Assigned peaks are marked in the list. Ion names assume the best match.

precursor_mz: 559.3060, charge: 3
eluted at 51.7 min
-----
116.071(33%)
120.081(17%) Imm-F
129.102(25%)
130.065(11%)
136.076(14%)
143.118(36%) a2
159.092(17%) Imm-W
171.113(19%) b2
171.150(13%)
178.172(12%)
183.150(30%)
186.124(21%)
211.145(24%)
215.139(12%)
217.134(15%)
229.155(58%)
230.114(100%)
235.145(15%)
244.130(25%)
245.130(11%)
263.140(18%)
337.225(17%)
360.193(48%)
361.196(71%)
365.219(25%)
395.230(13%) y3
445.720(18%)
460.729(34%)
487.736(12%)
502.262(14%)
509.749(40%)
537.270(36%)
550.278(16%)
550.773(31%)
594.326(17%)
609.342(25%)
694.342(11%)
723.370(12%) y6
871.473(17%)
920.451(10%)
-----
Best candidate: AVTAPIWTLDNVKTF
Posterior probability: 60%
Neutral mass: 1674.896 Da

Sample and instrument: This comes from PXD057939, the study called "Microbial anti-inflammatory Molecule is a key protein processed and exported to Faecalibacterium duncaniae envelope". The sample was sourced from Faecalibacterium duncaniae. Recorded for this sample: strain: A2-165; medium: BHIS-GAC (brain heart infusion, yeast extract, glucose, acetate, cysteine); material: culture supernatant; extract: Oasis HLB solid-phase extraction, 10 kDa filtrate (peptides); time: 25 h (late stationary phase). The spectra come from peptides that were not subjected to protease digestion. Run on Orbitrap Fusion Lumos, fragmented with HCD.